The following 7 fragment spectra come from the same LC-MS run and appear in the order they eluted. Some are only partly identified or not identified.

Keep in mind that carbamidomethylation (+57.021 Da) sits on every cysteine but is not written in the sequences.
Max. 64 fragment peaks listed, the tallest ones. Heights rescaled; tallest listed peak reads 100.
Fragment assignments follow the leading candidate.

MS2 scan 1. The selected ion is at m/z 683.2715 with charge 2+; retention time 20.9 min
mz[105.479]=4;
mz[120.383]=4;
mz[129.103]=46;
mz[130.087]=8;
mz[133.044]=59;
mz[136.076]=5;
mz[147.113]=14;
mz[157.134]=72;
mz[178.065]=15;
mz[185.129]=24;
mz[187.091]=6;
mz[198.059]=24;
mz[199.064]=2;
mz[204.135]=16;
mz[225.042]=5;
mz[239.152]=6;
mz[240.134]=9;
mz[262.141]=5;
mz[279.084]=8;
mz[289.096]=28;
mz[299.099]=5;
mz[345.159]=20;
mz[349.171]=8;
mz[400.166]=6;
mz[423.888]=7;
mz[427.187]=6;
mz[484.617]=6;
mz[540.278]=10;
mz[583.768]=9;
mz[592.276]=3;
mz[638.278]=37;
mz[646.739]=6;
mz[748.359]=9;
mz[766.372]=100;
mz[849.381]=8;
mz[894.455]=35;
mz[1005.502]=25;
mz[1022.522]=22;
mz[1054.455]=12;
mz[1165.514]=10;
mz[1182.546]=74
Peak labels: {"147.113": "y1 +K", "262.141": "y2 +D", "349.171": "y3 +S", "279.084": "b2 +M[Oxidation]M", "129.103": "y1-H2O", "130.087": "y1-NH3", "136.076": "imm. Y"}
Peptide matches:
1) M[Oxidation]MNSATSYDSDK [0.55]
2) MM[Oxidation]NSATSYDSDK [0.35]
Measured neutral mass: 1364.528 Da

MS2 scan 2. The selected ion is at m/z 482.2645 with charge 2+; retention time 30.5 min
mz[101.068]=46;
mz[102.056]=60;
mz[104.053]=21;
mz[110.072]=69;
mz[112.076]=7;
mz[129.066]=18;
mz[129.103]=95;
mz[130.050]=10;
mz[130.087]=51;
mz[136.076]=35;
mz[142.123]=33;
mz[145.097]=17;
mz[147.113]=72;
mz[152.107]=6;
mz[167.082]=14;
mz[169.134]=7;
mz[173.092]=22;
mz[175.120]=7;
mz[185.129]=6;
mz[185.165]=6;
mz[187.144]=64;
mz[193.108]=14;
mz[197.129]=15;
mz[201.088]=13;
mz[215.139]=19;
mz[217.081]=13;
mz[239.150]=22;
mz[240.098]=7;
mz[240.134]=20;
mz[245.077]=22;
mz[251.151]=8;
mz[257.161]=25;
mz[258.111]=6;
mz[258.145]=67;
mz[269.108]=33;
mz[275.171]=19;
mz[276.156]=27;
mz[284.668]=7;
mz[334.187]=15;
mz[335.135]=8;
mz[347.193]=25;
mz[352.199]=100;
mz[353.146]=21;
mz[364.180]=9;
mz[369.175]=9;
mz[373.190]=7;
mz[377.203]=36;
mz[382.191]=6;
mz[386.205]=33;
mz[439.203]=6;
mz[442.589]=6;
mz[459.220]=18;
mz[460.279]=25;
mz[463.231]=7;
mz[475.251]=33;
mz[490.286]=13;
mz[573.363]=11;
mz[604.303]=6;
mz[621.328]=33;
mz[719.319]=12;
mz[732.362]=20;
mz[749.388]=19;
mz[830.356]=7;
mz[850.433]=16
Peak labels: {"147.113": "y1 +K", "276.156": "y2 +E", "377.203": "y3 +T", "490.286": "y4 +L", "621.328": "y5 +M", "749.388": "y6 +Q", "850.433": "y7 +T", "215.139": "b2 +LT", "129.103": "y1-H2O", "130.087": "y1-NH3", "258.145": "y2-H2O", "604.303": "y5-NH3", "732.362": "y6-NH3", "197.129": "b2-H2O", "187.144": "a2", "373.190": "internal QML", "102.056": "imm. E", "104.053": "imm. M"}
Peptide matches:
1) LTQMLTEK [0.99]
Modified residues: none
Calculated monoisotopic mass: 962.5107 Da
Error: +3.9 ppm
Bond coverage: 7 of 7
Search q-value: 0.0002
Measured neutral mass: 962.514 Da
Order taken from the database: none

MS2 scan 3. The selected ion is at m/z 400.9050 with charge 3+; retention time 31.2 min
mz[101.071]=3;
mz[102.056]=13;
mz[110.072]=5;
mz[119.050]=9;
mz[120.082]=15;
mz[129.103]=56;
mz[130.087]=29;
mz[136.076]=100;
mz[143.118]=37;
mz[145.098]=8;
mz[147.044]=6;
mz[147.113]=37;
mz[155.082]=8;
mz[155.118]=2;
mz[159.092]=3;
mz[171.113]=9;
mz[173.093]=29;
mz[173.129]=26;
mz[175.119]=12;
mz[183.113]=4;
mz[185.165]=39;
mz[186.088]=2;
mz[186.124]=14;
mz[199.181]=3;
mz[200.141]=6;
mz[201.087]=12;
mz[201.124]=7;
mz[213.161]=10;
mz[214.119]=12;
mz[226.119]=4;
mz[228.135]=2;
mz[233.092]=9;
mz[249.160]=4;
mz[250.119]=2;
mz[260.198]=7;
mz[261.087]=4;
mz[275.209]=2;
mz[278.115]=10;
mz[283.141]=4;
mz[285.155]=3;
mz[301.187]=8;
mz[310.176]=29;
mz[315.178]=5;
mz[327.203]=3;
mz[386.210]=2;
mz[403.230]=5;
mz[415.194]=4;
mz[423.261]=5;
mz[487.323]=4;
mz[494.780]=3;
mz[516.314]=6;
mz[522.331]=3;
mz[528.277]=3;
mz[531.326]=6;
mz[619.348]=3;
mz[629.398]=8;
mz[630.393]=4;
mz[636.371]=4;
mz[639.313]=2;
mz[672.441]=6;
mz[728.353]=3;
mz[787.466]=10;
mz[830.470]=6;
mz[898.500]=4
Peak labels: {"147.113": "y1 +K", "275.209": "y2 +K", "531.326": "y5 +GQA", "630.393": "y6 +V", "830.470": "y8 +AE", "171.113": "b2 +GL", "129.103": "y1-H2O", "130.087": "y1-NH3", "143.118": "a2", "101.071": "imm. Q", "102.056": "imm. E"}
Peptide matches:
1) GLSIAEVGQAKK [0.98]
Modified residues: none
Calculated monoisotopic mass: 1199.6874 Da
Error: +4.8 ppm
Bond coverage: 6 of 11
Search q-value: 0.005
Measured neutral mass: 1199.693 Da
Order taken from the database: G1-L2, S3-I4, A5-E6, G8-A10

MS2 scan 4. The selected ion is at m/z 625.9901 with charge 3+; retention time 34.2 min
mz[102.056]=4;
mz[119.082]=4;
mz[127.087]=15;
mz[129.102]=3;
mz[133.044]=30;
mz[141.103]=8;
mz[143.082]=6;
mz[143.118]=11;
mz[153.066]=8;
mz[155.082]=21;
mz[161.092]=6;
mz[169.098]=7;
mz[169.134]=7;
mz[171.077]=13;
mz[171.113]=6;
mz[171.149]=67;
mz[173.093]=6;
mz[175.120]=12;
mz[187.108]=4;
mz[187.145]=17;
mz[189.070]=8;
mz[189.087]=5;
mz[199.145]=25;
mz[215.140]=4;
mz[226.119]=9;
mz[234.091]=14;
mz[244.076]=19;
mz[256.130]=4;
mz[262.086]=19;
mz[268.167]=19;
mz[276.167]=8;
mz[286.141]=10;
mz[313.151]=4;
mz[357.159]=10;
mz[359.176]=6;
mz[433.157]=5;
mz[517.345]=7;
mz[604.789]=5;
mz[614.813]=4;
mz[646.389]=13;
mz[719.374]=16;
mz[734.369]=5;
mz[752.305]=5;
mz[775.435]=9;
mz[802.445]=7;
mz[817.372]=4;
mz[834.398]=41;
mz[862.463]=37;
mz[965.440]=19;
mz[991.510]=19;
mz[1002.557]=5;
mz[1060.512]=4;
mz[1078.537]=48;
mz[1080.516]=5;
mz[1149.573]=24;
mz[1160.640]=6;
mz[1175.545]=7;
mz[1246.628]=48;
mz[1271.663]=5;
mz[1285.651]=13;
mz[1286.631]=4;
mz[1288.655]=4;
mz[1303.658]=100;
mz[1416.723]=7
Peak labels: {"517.345": "y4", "646.389": "y5 +E", "775.435": "y6 +E", "862.463": "y7 +S", "991.510": "y8 +E", "1078.537": "y9 +S", "1149.573": "y10 +A", "1246.628": "y11 +P", "1303.658": "y12 +G", "1416.723": "y13 +I", "199.145": "b2 +VV", "359.176": "b3 +C", "129.102": "y1-H2O", "1060.512": "y9-H2O", "614.813": "y11-H2O++", "1285.651": "y12-H2O", "1286.631": "y12-NH3", "171.149": "a2", "127.087": "internal GP-CO", "141.103": "internal PA-CO", "143.118": "internal IG-CO", "155.082": "internal GP", "169.098": "internal PA", "171.113": "internal IG", "187.145": "internal TI-CO", "215.140": "internal TI", "226.119": "internal GPA", "234.091": "internal CT-CO", "244.076": "internal CT-H2O", "256.130": "internal PAS", "262.086": "internal CT", "268.167": "internal IGP", "313.151": "internal GPAS", "433.157": "internal SESE", "102.056": "imm. E", "133.044": "imm. C(cam)"}
Peptide matches:
1) VVCTIGPASESEETLRK [0.99]
Modified residues: only the fixed ones
Calculated monoisotopic mass: 1874.9408 Da
Error: +4.1 ppm
Bond coverage: 12 of 16
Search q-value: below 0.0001
Measured neutral mass: 1874.948 Da
Order taken from the database: T14-K17

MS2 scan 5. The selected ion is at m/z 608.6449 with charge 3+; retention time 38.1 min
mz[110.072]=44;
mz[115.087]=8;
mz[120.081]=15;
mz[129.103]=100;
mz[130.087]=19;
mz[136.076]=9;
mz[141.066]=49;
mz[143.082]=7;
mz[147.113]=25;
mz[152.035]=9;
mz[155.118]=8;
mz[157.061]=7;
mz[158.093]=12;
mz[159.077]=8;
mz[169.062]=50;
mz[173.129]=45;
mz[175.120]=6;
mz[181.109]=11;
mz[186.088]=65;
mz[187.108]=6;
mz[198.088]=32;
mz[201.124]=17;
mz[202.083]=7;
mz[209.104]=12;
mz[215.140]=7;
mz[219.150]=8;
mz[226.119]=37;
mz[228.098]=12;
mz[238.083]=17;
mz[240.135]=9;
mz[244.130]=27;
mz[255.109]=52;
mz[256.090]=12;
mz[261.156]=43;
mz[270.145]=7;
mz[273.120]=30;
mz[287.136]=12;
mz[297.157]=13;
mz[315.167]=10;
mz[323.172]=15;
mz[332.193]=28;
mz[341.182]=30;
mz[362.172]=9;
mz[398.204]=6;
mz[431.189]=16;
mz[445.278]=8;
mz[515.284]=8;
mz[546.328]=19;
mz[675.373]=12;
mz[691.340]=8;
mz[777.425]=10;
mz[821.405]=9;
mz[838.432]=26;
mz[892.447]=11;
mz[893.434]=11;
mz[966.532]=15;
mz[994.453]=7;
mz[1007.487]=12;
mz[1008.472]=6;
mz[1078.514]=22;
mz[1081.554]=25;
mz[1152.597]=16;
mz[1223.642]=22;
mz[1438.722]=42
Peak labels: {"147.113": "y1 +K", "261.156": "y2 +N", "332.193": "y3 +A", "445.278": "y4 +L", "546.328": "y5 +T", "675.373": "y6 +E", "838.432": "y7 +Y", "966.532": "y8 +K", "1081.554": "y9 +D", "1152.597": "y10 +A", "1223.642": "y11 +A", "1438.722": "y14 +GSA", "186.088": "b2 +AN", "273.120": "b3 +S", "129.103": "y1-H2O", "130.087": "y1-NH3", "244.130": "y2-NH3", "315.167": "y3-NH3", "821.405": "y7-NH3", "169.062": "b2-NH3", "255.109": "b3-H2O", "256.090": "b3-NH3", "158.093": "a2", "115.087": "internal AA-CO", "141.066": "internal SA-H2O", "143.082": "internal AA", "159.077": "internal SA", "173.129": "internal SL-CO", "201.124": "internal SL", "202.083": "internal NS", "215.140": "internal TL", "287.136": "internal GSAA", "136.076": "imm. Y"}
Peptide matches:
1) ANSLGSAAADKYETLANK [0.99]
Modified residues: none
Calculated monoisotopic mass: 1822.9061 Da
Error: +3.7 ppm
Bond coverage: 14 of 17
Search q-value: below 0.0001
Measured neutral mass: 1822.913 Da
Order taken from the database: A1-N2, G5-A7

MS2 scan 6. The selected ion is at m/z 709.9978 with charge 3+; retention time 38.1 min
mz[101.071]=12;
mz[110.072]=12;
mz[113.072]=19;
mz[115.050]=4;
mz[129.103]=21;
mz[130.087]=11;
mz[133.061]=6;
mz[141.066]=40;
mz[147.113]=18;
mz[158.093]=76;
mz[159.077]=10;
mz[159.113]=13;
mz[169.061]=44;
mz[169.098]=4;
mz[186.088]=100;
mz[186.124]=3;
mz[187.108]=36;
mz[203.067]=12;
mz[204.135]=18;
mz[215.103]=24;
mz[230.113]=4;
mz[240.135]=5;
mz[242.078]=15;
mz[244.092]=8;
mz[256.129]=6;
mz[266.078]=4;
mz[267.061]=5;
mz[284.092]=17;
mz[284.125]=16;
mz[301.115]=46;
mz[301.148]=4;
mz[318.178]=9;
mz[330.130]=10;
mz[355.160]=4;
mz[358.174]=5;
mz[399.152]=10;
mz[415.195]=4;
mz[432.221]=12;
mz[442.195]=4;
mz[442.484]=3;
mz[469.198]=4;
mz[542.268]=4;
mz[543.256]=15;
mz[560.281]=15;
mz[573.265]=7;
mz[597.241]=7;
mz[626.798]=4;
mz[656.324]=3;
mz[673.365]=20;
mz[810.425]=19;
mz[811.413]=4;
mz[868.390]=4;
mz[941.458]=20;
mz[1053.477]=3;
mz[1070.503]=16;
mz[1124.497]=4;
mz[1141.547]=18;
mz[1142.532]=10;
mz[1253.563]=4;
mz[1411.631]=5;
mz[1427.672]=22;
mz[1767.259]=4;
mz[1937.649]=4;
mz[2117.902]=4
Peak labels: {"147.113": "y1 +K", "204.135": "y2 +G", "318.178": "y3 +N", "432.221": "y4 +N", "560.281": "y5 +Q", "673.365": "y6 +L", "810.425": "y7 +H", "941.458": "y8 +M", "1070.503": "y9 +E", "1141.547": "y10 +A", "1427.672": "y13 +GTQ", "186.088": "b2 +NA", "301.115": "b3 +D", "129.103": "y1-H2O", "130.087": "y1-NH3", "186.124": "y2-H2O", "187.108": "y2-NH3", "301.148": "y3-NH3", "415.195": "y4-NH3", "543.256": "y5-NH3", "1053.477": "y9-NH3", "626.798": "y11-NH3++", "169.061": "b2-NH3", "284.092": "b3-NH3", "158.093": "a2", "141.066": "internal GT-H2O", "159.077": "internal GT", "203.067": "internal DS", "215.103": "internal DV", "230.113": "internal TQ", "330.130": "internal DVD", "358.174": "internal GTQA", "101.071": "imm. Q", "110.072": "imm. H"}
Peptide matches:
1) NADVDSVGTQAEMHLQNNGK [0.99]
Modified residues: none
Calculated monoisotopic mass: 2126.9651 Da
Error: +3.0 ppm
Bond coverage: 13 of 19
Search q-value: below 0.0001
Measured neutral mass: 2126.972 Da
Order taken from the database: N1-A2, V4-V7, G8-Q10

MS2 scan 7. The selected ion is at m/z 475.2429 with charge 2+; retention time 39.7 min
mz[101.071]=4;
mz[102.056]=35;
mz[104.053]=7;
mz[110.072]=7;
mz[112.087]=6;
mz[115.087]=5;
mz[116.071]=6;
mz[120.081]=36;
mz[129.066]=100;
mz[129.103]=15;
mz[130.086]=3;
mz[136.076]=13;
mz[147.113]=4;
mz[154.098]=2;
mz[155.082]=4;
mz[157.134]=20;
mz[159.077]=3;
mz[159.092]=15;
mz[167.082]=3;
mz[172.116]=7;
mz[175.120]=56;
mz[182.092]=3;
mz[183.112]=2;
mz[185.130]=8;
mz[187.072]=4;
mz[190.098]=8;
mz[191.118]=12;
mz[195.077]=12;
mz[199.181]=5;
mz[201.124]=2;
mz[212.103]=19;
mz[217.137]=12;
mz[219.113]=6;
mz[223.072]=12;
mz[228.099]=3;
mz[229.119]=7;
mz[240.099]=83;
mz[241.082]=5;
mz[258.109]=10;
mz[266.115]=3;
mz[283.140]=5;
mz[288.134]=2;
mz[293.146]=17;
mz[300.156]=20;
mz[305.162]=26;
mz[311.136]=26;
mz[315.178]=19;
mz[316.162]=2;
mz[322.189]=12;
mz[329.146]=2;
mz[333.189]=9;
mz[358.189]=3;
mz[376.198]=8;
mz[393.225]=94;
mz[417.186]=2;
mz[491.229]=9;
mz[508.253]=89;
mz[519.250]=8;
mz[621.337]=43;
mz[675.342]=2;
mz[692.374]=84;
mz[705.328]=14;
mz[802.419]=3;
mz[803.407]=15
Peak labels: {"175.120": "y1 +R", "322.189": "y2 +F", "393.225": "y3 +A", "508.253": "y4 +D", "621.337": "y5 +L", "692.374": "y6 +A", "258.109": "b2 +EQ", "329.146": "b3 +A", "305.162": "y2-NH3", "376.198": "y3-NH3", "491.229": "y4-NH3", "675.342": "y6-NH3", "802.419": "y7-H2O", "803.407": "y7-NH3", "240.099": "b2-H2O", "241.082": "b2-NH3", "311.136": "b3-H2O", "102.056": "a1", "157.134": "internal AL-CO", "159.077": "internal DA-CO", "185.130": "internal AL", "187.072": "internal DA", "191.118": "internal AF-CO", "201.124": "internal LD-CO", "219.113": "internal AF", "229.119": "internal LD", "300.156": "internal ALD", "101.071": "imm. Q", "112.087": "imm. R-NH3", "120.081": "imm. F"}
Peptide matches:
1) EQALDAFR [0.99]
Modified residues: none
Calculated monoisotopic mass: 948.4665 Da
Error: +5.0 ppm
Bond coverage: 6 of 7
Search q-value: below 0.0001
Measured neutral mass: 948.471 Da
Order taken from the database: E1-Q2

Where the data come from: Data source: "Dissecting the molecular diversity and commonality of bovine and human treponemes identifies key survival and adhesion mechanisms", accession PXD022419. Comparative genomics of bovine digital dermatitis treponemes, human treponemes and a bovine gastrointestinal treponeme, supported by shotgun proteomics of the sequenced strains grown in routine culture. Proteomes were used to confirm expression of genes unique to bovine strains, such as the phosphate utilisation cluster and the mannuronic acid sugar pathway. Conditions of this sample: material: cell pellet. Cleaved with trypsin. MS instrument: Q Exactive.